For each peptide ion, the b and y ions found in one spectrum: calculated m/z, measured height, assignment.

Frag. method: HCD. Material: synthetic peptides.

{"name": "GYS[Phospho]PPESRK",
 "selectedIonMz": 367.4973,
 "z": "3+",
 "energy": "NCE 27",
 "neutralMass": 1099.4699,
 "data": [[147.113,40,"y1"],[195.627,90,"y3(2+)"],[221.092,180,"b2"],[303.214,20,"y2"],[308.674,450,"y5(2+)"],[357.201,999,"y6(2+)"],[388.090,50,"b3"],[390.246,230,"y3"],[440.700,70,"y7(2+)"],[519.289,280,"y4"],[616.341,929,"y5"],[713.394,40,"y6"]]}

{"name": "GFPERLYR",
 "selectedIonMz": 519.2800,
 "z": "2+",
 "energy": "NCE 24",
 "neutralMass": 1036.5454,
 "data": [[175.119,819,"y1"],[205.097,240,"b2"],[304.187,879,"y4(2+)"],[338.182,80,"y2"],[417.235,999,"y6(2+)"],[451.266,120,"y3"],[490.769,80,"y7(2+)"],[587.294,80,"b5"],[700.378,80,"b6"],[833.463,140,"y6"],[863.441,679,"b7"]]}

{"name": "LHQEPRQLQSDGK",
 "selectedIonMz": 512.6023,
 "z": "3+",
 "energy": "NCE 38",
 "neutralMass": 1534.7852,
 "data": [[147.113,220,"y1"],[204.134,999,"y2"],[251.150,929,"b2"],[319.161,120,"y3"],[379.209,190,"b3"],[406.193,200,"y4"],[445.236,70,"b7(2+)"],[501.778,30,"b8(2+)"],[508.251,70,"b4"],[514.778,539,"y9(2+)"],[534.252,50,"y5"],[565.807,20,"b9(2+)"],[579.299,100,"y10(2+)"],[643.328,320,"y11(2+)"],[647.336,50,"y6"],[711.858,90,"y12(2+)"],[889.464,30,"b7"],[1028.548,190,"y9"],[1157.591,60,"y10"]]}

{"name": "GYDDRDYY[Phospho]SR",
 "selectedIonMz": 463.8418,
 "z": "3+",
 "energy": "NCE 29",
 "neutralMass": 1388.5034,
 "data": [[175.119,30,"y1"],[221.092,40,"b2"],[262.151,30,"y2"],[470.190,100,"y6(2+)"],[505.181,40,"y3"],[527.703,300,"y7(2+)"],[585.217,999,"y8(2+)"],[666.748,20,"y9(2+)"],[668.244,30,"y4"],[783.271,30,"y5"]]}

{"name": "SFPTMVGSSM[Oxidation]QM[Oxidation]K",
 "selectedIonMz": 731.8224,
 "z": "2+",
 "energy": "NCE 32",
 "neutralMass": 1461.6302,
 "data": [[147.113,100,"y1"],[235.108,190,"b2"],[294.148,90,"y2"],[332.160,40,"b3"],[400.667,20,"y7(2+)"],[422.207,60,"y3"],[433.208,40,"b4"],[450.202,30,"y8(2+)"],[515.722,30,"y9(2+)"],[564.249,30,"b5"],[566.246,20,"y10(2+)"],[569.242,50,"y4"],[614.772,509,"y11(2+)"],[656.274,110,"y5"],[663.317,20,"b6"],[688.306,20,"y12(2+)"],[743.306,160,"y6"],[800.328,999,"y7"],[894.403,20,"b9"],[899.396,500,"y8"],[1030.437,350,"y9"],[1131.484,220,"y10"],[1228.537,140,"y11"],[1316.532,20,"b12"]]}

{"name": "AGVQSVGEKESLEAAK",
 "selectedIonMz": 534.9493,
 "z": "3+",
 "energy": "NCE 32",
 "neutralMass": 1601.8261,
 "data": [[129.066,170,"b2"],[147.113,465,"y1"],[218.150,204,"y2"],[228.134,295,"b3"],[289.187,250,"y3"],[356.193,45,"b4"],[418.230,114,"y4"],[438.245,114,"y8(2+)"],[443.225,34,"b5"],[502.767,68,"y9(2+)"],[531.277,340,"y10(2+)"],[580.812,216,"y11(2+)"],[618.346,159,"y6"],[624.328,999,"y12(2+)"],[657.830,45,"b13(2+)"],[688.357,749,"y13(2+)"],[737.891,170,"y14(2+)"],[747.388,159,"y7"],[766.402,397,"y15(2+)"],[875.483,114,"y8"],[1004.526,34,"y9"],[1061.547,250,"y10"],[1160.616,79,"y11"],[1247.648,79,"y12"]]}

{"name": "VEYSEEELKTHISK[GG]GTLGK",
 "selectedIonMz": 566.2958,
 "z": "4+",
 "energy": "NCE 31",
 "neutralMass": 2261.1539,
 "data": [[147.113,70,"y1"],[204.134,110,"y2"],[229.118,460,"b2"],[317.218,40,"y3"],[392.182,10,"b3"],[402.732,10,"y7(2+)"],[418.266,20,"y4"],[459.274,30,"y8(2+)"],[466.281,10,"y12(3+)"],[475.287,60,"y5"],[527.804,30,"y9(2+)"],[552.309,40,"y14(3+)"],[578.328,60,"y10(2+)"],[595.323,70,"y15(3+)"],[624.334,370,"y16(3+)"],[642.375,110,"y11(2+)"],[678.688,999,"y17(3+)"],[698.917,150,"y12(2+)"],[717.425,40,"y6"],[721.702,220,"y18(3+)"],[763.438,140,"y13(2+)"],[804.457,170,"y7"],[827.960,250,"y14(2+)"],[892.481,260,"y15(2+)"],[917.541,60,"y8"],[935.997,430,"y16(2+)"],[1054.600,20,"y9"],[1155.648,30,"y10"]]}

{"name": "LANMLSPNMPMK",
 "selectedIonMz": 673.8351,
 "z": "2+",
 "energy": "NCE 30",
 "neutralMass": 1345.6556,
 "data": [[147.113,70,"y1"],[185.128,210,"b2"],[278.153,30,"y2"],[299.171,599,"b3"],[359.175,130,"y6(2+)"],[375.206,450,"y3"],[430.212,130,"b4"],[506.247,80,"y4"],[543.296,50,"b5"],[620.289,30,"y5"],[630.328,30,"b6"],[717.342,619,"y6"],[804.374,999,"y7"],[917.458,659,"y8"],[1048.499,190,"y9"],[1162.542,180,"y10"],[1233.579,60,"y11"]]}

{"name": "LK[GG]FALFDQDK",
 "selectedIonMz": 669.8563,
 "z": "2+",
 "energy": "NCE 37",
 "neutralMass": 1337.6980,
 "data": [[147.113,230,"y1"],[262.140,330,"y2"],[356.229,130,"b2"],[390.198,400,"y3"],[503.298,150,"b3"],[505.225,589,"y4"],[574.335,130,"b4"],[613.314,30,"y9(2+)"],[652.294,599,"y5"],[687.419,70,"b5"],[765.378,470,"y6"],[834.487,30,"b6"],[836.415,599,"y7"],[983.483,999,"y8"],[1225.621,30,"y9"]]}